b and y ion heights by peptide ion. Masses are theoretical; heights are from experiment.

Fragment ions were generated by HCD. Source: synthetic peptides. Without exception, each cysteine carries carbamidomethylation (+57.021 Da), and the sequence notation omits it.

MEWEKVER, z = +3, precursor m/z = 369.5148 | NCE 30
(175.119 0.48) y1+
(202.119 0.03) y3++
(261.090 0.10) b2+
(266.166 0.11) y4++
(304.162 0.59) y2+
(330.687 0.05) y5++
(403.230 1.00) y3+
(423.727 0.28) y6++
(447.170 0.01) b3+
(488.248 0.14) y7++
(531.325 0.87) y4+
(660.367 0.89) y5+
(846.447 0.05) y6+

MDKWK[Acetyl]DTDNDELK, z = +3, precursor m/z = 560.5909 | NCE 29
(147.113 0.12) y1+
(247.075 0.06) b2+
(260.197 0.11) y2+
(366.181 0.02) b5++
(375.170 0.03) b3+
(389.239 0.04) y3+
(417.696 0.05) y7++
(423.694 0.06) b6++
(474.218 0.01) b7++
(504.266 0.05) y4+
(531.732 0.01) b8++
(561.249 0.03) b4+
(618.309 0.15) y5+
(653.302 0.08) y10++
(717.349 0.30) y11++
(731.354 0.04) b5+
(733.336 0.18) y6+
(774.862 1.00) y12++
(834.384 0.17) y7+
(846.381 0.04) b6+
(949.411 0.19) y8+
(1119.516 0.07) y9+
(1305.596 0.06) y10+

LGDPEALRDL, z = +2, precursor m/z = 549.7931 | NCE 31
(132.102 0.02) y1+
(171.113 0.13) b2+
(247.129 0.02) y2+
(286.140 0.28) b3+
(383.193 0.01) b4+
(403.230 0.09) y3+
(407.227 1.00) y7++
(464.740 0.09) y8++
(512.235 0.02) b5+
(516.314 0.10) y4+
(583.272 0.02) b6+
(587.351 0.24) y5+
(716.394 0.16) y6+
(813.446 0.61) y7+
(928.473 0.08) y8+
(985.495 0.18) y9+

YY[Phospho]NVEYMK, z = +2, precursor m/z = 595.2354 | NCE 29
(147.113 0.53) y1+
(278.153 0.40) y2+
(407.100 0.56) b2+
(441.217 0.48) y3+
(521.143 0.50) b3+
(570.259 0.43) y4+
(620.212 0.32) b4+
(669.328 0.27) y5+
(749.254 0.33) b5+
(783.371 1.00) y6+
(912.318 0.10) b6+
(1026.400 0.91) y7+

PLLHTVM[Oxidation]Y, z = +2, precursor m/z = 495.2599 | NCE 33
(182.081 0.77) y1+
(211.144 0.66) b2+
(231.147 0.08) b4++
(281.671 0.55) b5++
(324.228 0.17) b3+
(329.117 1.00) y2+
(331.205 0.59) b6++
(404.723 0.75) b7++
(428.185 0.06) y3+
(461.287 0.38) b4+
(529.233 0.04) y4+
(562.335 0.54) b5+
(661.403 0.38) b6+
(666.292 0.13) y5+
(779.376 0.18) y6+
(808.439 0.18) b7+
(892.460 0.15) y7+

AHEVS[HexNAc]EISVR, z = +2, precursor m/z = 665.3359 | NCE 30
(175.119 0.06) y1+
(209.103 1.00) b2+
(274.187 0.01) y2+
(338.146 0.50) b3+
(361.219 0.06) y3+
(437.214 0.13) b4+
(474.303 0.10) y4+
(603.346 0.08) y5+
(629.817 0.03) y9++
(893.457 0.07) y6+
(992.526 0.12) y7+
(1121.568 0.30) y8+

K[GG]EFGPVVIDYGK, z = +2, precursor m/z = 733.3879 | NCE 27
(147.113 0.13) y1+
(204.134 0.16) y2+
(367.198 0.31) y3+
(372.188 0.32) b2+
(436.237 0.05) b7++
(482.225 0.36) y4+
(519.256 0.31) b3+
(576.278 0.09) b4+
(595.309 0.27) y5+
(694.377 0.17) y6+
(772.399 0.14) b6+
(871.467 0.18) b7+
(890.498 0.29) y8+
(947.520 0.56) y9+
(984.551 0.16) b8+
(1094.588 1.00) y10+
(1099.578 0.17) b9+
(1223.631 0.19) y11+
(1262.642 0.09) b10+